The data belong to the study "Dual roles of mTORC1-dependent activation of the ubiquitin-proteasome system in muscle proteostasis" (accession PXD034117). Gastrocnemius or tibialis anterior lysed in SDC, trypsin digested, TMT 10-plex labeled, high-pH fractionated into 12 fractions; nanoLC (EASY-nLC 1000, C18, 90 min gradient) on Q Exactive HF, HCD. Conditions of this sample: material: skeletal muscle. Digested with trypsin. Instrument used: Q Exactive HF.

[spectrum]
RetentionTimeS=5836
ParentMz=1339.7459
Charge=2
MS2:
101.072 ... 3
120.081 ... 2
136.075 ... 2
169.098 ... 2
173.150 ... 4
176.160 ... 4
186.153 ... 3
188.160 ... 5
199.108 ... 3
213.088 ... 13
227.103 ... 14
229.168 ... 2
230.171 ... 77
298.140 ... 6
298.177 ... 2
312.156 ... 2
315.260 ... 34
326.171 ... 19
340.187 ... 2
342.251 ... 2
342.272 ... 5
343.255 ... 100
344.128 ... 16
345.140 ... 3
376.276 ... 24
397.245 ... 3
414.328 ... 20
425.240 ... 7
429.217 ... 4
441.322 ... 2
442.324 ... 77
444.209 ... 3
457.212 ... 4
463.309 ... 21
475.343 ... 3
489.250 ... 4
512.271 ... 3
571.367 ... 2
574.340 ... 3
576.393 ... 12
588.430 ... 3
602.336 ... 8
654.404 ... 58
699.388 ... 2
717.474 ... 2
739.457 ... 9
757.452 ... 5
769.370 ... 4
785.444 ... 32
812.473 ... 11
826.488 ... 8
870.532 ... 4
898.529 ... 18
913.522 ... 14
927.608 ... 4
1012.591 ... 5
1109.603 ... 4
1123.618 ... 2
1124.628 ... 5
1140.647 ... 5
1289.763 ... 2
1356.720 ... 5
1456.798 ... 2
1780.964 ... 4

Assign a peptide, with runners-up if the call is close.
* (+229.16)-LVPDMIPEVVSEQVSSYLSK(+229.16) - almost certain, 99%

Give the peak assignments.
* 101.072 = immonium Q
* 136.075 = immonium Y
* 199.108 = int PE-28
* 213.088 = int PD
* 227.103 = int PE
* 230.171 = intact tag
* 312.156 = int VPD
* 315.260 = a1
* 326.171 = int PEV
* 340.187 = int IPE
* 343.255 = b1
* 344.128 = int PDM
* 345.140 = int SEQ
* 376.276 = y1
* 414.328 = a2
* 425.240 = int PEVV
* 442.324 = b2
* 444.209 = int VSEQ
* 457.212 = int PDMI
* 463.309 = y2
* 512.271 = int PEVVS
* 576.393 = y3
* 654.404 = b4
* 739.457 = y4
* 757.452 = a5
* 785.444 = b5
* 826.488 = y5
* 870.532 = a6
* 898.529 = b6
* 913.522 = y6
* 1012.591 = y7
* 1123.618 = y8-17
* 1124.628 = b8
* 1140.647 = y8
* 1356.720 = y10
* 1780.964 = y14